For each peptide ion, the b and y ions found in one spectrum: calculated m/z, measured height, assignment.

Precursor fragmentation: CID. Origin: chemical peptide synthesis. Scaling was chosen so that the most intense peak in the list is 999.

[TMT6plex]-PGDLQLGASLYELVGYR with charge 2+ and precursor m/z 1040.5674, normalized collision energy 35
mz:384.24 ab:61 b2
mz:395.20 ab:61 y3
mz:494.27 ab:30 y4
mz:499.27 ab:999 b3
mz:607.36 ab:182 y5
mz:612.36 ab:272 b4
mz:670.86 ab:30 y12^2+
mz:734.89 ab:121 y13^2+
mz:736.40 ab:61 y6
mz:740.41 ab:424 b5
mz:791.44 ab:61 y14^2+
mz:848.95 ab:30 y15^2+
mz:853.50 ab:333 b6
mz:877.46 ab:61 y16^2+
mz:899.46 ab:121 y7
mz:910.52 ab:242 b7
mz:981.56 ab:272 b8
mz:1012.55 ab:908 y8
mz:1068.59 ab:91 b9
mz:1099.58 ab:182 y9
mz:1170.62 ab:121 y10
mz:1181.67 ab:91 b10
mz:1227.64 ab:545 y11
mz:1340.72 ab:333 y12
mz:1344.74 ab:91 b11
mz:1468.78 ab:242 y13
mz:1473.78 ab:151 b12
mz:1581.86 ab:939 y14
mz:1586.86 ab:91 b13
mz:1685.93 ab:91 b14
mz:1696.89 ab:30 y15
mz:1753.91 ab:30 y16
mz:1906.02 ab:91 b16

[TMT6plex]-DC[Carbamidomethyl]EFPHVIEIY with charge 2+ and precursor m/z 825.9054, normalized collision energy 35
mz:508.23 ab:290 b6^2+
mz:557.76 ab:300 b7^2+
mz:614.31 ab:210 b8^2+
mz:634.27 ab:40 b3
mz:678.83 ab:999 b9^2+
mz:735.37 ab:280 b10^2+
mz:781.34 ab:120 b4
mz:870.47 ab:20 y7
mz:878.39 ab:10 b5
mz:1015.45 ab:40 b6
mz:1114.52 ab:60 b7
mz:1227.60 ab:10 b8

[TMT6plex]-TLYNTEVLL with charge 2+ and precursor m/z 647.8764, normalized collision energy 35
mz:245.19 ab:222 y2
mz:574.34 ab:111 y5
mz:951.50 ab:222 b6
mz:1050.57 ab:999 b7

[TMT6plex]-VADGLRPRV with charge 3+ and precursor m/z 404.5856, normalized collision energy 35
mz:320.72 ab:10 y5^2+
mz:329.24 ab:10 b1
mz:349.23 ab:909 y6^2+
mz:371.24 ab:999 y3
mz:421.26 ab:10 b6^2+
mz:515.30 ab:430 b3
mz:527.34 ab:40 y4
mz:572.32 ab:20 b4

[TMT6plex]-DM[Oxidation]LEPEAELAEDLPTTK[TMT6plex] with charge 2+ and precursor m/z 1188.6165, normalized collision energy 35
mz:345.20 ab:43 b1
mz:376.28 ab:87 y1
mz:477.32 ab:87 y2
mz:578.37 ab:43 y3
mz:605.32 ab:43 b3
mz:675.42 ab:782 y4
mz:734.36 ab:434 b4
mz:788.51 ab:999 y5
mz:903.53 ab:217 y6
mz:960.45 ab:130 b6
mz:1031.49 ab:87 b7
mz:1032.58 ab:217 y7
mz:1103.61 ab:217 y8
mz:1160.53 ab:130 b8
mz:1216.70 ab:217 y9
mz:1273.62 ab:130 b9
mz:1344.66 ab:87 b10
mz:1345.74 ab:174 y10
mz:1416.78 ab:174 y11
mz:1473.70 ab:87 b11
mz:1588.72 ab:434 b12
mz:1642.87 ab:695 y13
mz:1701.81 ab:217 b13
mz:1771.92 ab:87 y14

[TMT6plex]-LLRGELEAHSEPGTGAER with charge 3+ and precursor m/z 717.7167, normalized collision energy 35
mz:304.16 ab:21 y2
mz:306.72 ab:21 b3^2+
mz:343.25 ab:31 b1
mz:344.17 ab:10 y7^2+
mz:375.20 ab:21 y3
mz:399.76 ab:72 b5^2+
mz:408.70 ab:21 y8^2+
mz:432.22 ab:21 y4
mz:456.34 ab:72 b2
mz:520.82 ab:402 b7^2+
mz:533.27 ab:51 y5
mz:556.26 ab:206 y11^2+
mz:590.29 ab:72 y6
mz:612.44 ab:82 b3
mz:620.78 ab:62 y12^2+
mz:624.87 ab:443 b9^2+
mz:668.38 ab:350 b10^2+
mz:669.46 ab:113 b4
mz:677.32 ab:62 y13^2+
mz:687.34 ab:999 y7
mz:732.90 ab:433 b11^2+
mz:741.84 ab:21 y14^2+
mz:770.36 ab:31 y15^2+
mz:781.43 ab:62 b12^2+
mz:798.50 ab:124 b5
mz:809.94 ab:41 b13^2+
mz:816.38 ab:144 y8
mz:848.41 ab:41 y16^2+
mz:860.46 ab:62 b14^2+
mz:888.98 ab:82 b15^2+
mz:903.42 ab:391 y9
mz:904.95 ab:237 y17^2+
mz:911.59 ab:41 b6
mz:924.49 ab:72 b16^2+
mz:989.02 ab:237 b17^2+
mz:1040.48 ab:247 y10
mz:1111.51 ab:227 y11
mz:1335.76 ab:10 b10
mz:1353.64 ab:10 y13
mz:1464.80 ab:21 b11

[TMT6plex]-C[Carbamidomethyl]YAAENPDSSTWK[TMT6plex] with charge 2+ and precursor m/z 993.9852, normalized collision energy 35
mz:376.28 ab:190 y1
mz:390.20 ab:180 b1
mz:525.28 ab:100 y7^2+
mz:553.26 ab:230 b2
mz:562.36 ab:170 y2
mz:624.30 ab:360 b3
mz:663.40 ab:120 y3
mz:695.34 ab:310 b4
mz:750.43 ab:130 y4
mz:824.38 ab:659 b5
mz:837.47 ab:999 y5
mz:938.42 ab:769 b6
mz:952.49 ab:90 y6
mz:1035.48 ab:50 b7
mz:1049.55 ab:769 y7
mz:1150.50 ab:689 b8
mz:1163.59 ab:480 y8
mz:1237.54 ab:50 b9
mz:1292.63 ab:200 y9
mz:1324.57 ab:50 b10
mz:1363.67 ab:260 y10
mz:1425.62 ab:70 b11
mz:1434.71 ab:180 y11
mz:1597.77 ab:140 y12
mz:1611.69 ab:80 b12

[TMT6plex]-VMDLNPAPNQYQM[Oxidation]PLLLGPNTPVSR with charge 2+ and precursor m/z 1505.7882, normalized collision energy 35
mz:458.27 ab:32 y4
mz:460.28 ab:32 b2
mz:575.31 ab:612 b3
mz:688.39 ab:258 b4
mz:770.42 ab:226 y7
mz:802.43 ab:999 b5
mz:827.44 ab:741 y8
mz:899.49 ab:193 b6
mz:940.52 ab:419 y9
mz:970.52 ab:741 b7
mz:972.50 ab:64 y17^2+
mz:1053.61 ab:258 y10
mz:1105.08 ab:64 y20^2+
mz:1166.69 ab:32 y11
mz:1181.62 ab:64 b9
mz:1263.74 ab:741 y12
mz:1309.68 ab:129 b10
mz:1410.78 ab:129 y13
mz:1472.74 ab:161 b11
mz:1538.84 ab:64 y14
mz:1600.80 ab:193 b12
mz:1701.90 ab:64 y15
mz:1747.83 ab:161 b13
mz:1957.97 ab:64 b15

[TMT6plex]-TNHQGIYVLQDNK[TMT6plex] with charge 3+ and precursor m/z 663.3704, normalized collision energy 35
mz:331.22 ab:87 b1
mz:355.69 ab:43 b4^2+
mz:367.21 ab:43 y4^2+
mz:376.28 ab:391 y1
mz:384.20 ab:217 b5^2+
mz:423.75 ab:43 y5^2+
mz:440.75 ab:391 b6^2+
mz:445.26 ab:87 b2
mz:473.28 ab:130 y6^2+
mz:490.32 ab:348 y2
mz:522.28 ab:869 b7^2+
mz:554.81 ab:130 y7^2+
mz:571.81 ab:999 b8^2+
mz:582.32 ab:174 b3
mz:605.35 ab:652 y3
mz:611.36 ab:174 y8^2+
mz:628.35 ab:739 b9^2+
mz:639.87 ab:304 y9^2+
mz:692.38 ab:391 b10^2+
mz:703.90 ab:43 y10^2+
mz:710.38 ab:43 b4
mz:733.40 ab:652 y4
mz:749.90 ab:521 b11^2+
mz:767.40 ab:87 b5
mz:829.45 ab:130 y12^2+
mz:846.49 ab:348 y5
mz:880.48 ab:261 b6
mz:945.56 ab:174 y6
mz:1108.62 ab:130 y7
mz:1142.62 ab:87 b8

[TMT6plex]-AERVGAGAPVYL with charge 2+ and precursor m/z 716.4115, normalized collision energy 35
mz:295.17 ab:130 y2
mz:301.21 ab:20 b1
mz:407.24 ab:10 b6^2+
mz:430.25 ab:50 b2
mz:435.75 ab:60 b7^2+
mz:471.27 ab:150 b8^2+
mz:491.29 ab:120 y4
mz:519.80 ab:480 b9^2+
mz:562.32 ab:20 y5
mz:569.33 ab:999 b10^2+
mz:586.35 ab:60 b3
mz:650.86 ab:969 b11^2+
mz:685.42 ab:30 b4
mz:742.44 ab:20 b5
mz:813.48 ab:50 b6
mz:870.50 ab:70 b7
mz:941.54 ab:460 b8
mz:1002.57 ab:80 y10
mz:1131.62 ab:50 y11
mz:1137.66 ab:290 b10
mz:1300.72 ab:20 b11

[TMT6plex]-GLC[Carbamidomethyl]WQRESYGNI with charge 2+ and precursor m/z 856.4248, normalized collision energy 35
mz:287.19 ab:30 b1
mz:400.28 ab:110 b2
mz:515.78 ab:60 b6^2+
mz:553.26 ab:10 y5
mz:560.31 ab:70 b3
mz:580.30 ab:60 b7^2+
mz:623.81 ab:60 b8^2+
mz:682.30 ab:20 y6
mz:705.35 ab:110 b9^2+
mz:713.33 ab:30 y11^2+
mz:733.86 ab:100 b10^2+
mz:746.39 ab:80 b4
mz:790.88 ab:999 b11^2+
mz:838.41 ab:160 y7
mz:874.44 ab:70 b5
mz:966.46 ab:30 y8
mz:1030.55 ab:20 b6
mz:1152.54 ab:50 y9
mz:1159.59 ab:30 b7
mz:1246.62 ab:20 b8
mz:1312.57 ab:90 y10
mz:1425.66 ab:20 y11
mz:1466.70 ab:20 b10

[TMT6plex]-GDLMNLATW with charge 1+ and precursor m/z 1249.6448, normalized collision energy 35
mz:402.22 ab:150 b2
mz:515.30 ab:120 b3
mz:646.34 ab:180 b4
mz:760.39 ab:589 b5
mz:873.47 ab:789 b6
mz:944.51 ab:999 b7
mz:1045.55 ab:629 b8

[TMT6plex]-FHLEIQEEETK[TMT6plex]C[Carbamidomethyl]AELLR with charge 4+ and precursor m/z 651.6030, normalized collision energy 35
mz:257.65 ab:60 b2^2+
mz:288.20 ab:60 y2
mz:314.19 ab:120 b3^2+
mz:377.24 ab:60 b1
mz:378.72 ab:589 b4^2+
mz:381.20 ab:10 y6^2+
mz:401.29 ab:50 y3
mz:435.26 ab:240 b5^2+
mz:493.27 ab:10 y10^3+
mz:499.29 ab:440 b6^2+
mz:514.30 ab:430 b2
mz:530.33 ab:90 y4
mz:536.28 ab:10 y11^3+
mz:559.83 ab:140 y7^2+
mz:563.81 ab:210 b7^2+
mz:578.97 ab:70 y12^3+
mz:601.37 ab:100 y5
mz:610.36 ab:150 y8^2+
mz:615.00 ab:70 b11^3+
mz:616.66 ab:100 y13^3+
mz:627.38 ab:140 b3
mz:628.33 ab:220 b8^2+
mz:659.68 ab:30 y14^3+
mz:668.35 ab:40 b12^3+
mz:674.88 ab:310 y9^2+
mz:692.03 ab:40 b13^3+
mz:692.85 ab:90 b9^2+
mz:697.37 ab:70 y15^3+
mz:735.04 ab:60 b14^3+
mz:739.40 ab:280 y10^2+
mz:743.37 ab:50 b10^2+
mz:756.42 ab:280 b4
mz:761.40 ab:150 y6
mz:772.74 ab:30 b15^3+
mz:803.92 ab:999 y11^2+
mz:810.43 ab:40 b16^3+
mz:867.95 ab:679 y12^2+
mz:869.51 ab:420 b5
mz:922.00 ab:30 b11^2+
mz:924.49 ab:410 y13^2+
mz:989.01 ab:140 y14^2+
mz:997.57 ab:30 b6
mz:1045.55 ab:10 y15^2+
mz:1126.61 ab:10 b7

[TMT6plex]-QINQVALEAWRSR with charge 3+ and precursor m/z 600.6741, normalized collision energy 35
mz:175.12 ab:38 y1
mz:262.15 ab:90 y2
mz:302.67 ab:13 y4^2+
mz:338.19 ab:512 y5^2+
mz:358.23 ab:359 b1
mz:402.71 ab:64 y6^2+
mz:418.25 ab:26 y3
mz:459.25 ab:128 y7^2+
mz:471.31 ab:307 b2
mz:494.77 ab:115 y8^2+
mz:544.30 ab:154 y9^2+
mz:585.36 ab:384 b3
mz:608.33 ab:38 y10^2+
mz:665.35 ab:179 y11^2+
mz:675.37 ab:192 y5
mz:713.41 ab:999 b4
mz:721.90 ab:448 y12^2+
mz:769.94 ab:474 b11^2+
mz:804.41 ab:218 y6
mz:812.48 ab:397 b5
mz:813.45 ab:640 b12^2+
mz:883.52 ab:384 b6
mz:917.50 ab:115 y7
mz:988.53 ab:102 y8
mz:996.60 ab:77 b7
mz:1125.65 ab:154 b8
mz:1196.68 ab:26 b9